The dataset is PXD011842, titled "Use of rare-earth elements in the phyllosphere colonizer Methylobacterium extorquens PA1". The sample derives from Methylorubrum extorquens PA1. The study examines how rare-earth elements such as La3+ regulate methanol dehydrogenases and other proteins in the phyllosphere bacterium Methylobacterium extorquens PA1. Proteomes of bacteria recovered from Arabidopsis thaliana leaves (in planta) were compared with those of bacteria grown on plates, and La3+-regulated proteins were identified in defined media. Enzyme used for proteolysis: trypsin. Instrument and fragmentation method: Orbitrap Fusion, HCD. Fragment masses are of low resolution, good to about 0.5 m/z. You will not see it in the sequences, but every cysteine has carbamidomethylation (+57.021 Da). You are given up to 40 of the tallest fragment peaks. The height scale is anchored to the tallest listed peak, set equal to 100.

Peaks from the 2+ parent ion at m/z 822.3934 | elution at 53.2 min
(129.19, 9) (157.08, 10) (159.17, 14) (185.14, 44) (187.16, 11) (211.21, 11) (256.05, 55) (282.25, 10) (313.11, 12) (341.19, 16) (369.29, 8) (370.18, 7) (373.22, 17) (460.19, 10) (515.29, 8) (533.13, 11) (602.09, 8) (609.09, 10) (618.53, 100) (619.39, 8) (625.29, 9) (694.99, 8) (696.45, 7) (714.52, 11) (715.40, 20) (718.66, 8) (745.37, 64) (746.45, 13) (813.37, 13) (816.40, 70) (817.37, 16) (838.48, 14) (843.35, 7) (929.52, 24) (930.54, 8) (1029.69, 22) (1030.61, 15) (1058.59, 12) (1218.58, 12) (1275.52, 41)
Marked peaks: 816.40 (y_7), 745.37 (y_6), 256.05 (b_3), 185.14 (b_2), 1275.52 (y_11), 929.52 (y_8), 715.40 (b_7), 373.22 (y_3), 817.37 (y_7 13C), 746.45 (y_6 13C), 813.37 (prec-H2O++), 1218.58 (y_10), 1058.59 (y_9), 157.08 (a_2), 129.19 (y_1-H2O), 930.54 (y_8 13C), 694.99 (y_12++), 369.29 (b_4), 515.29 (y_4-H2O)
Sequence: IAALGCEIAPDCPEK
Certainty: 0.99
Matched intensity: 58%; Order not fixed by the main ion series: I1-A2, P10-C12, P13-K15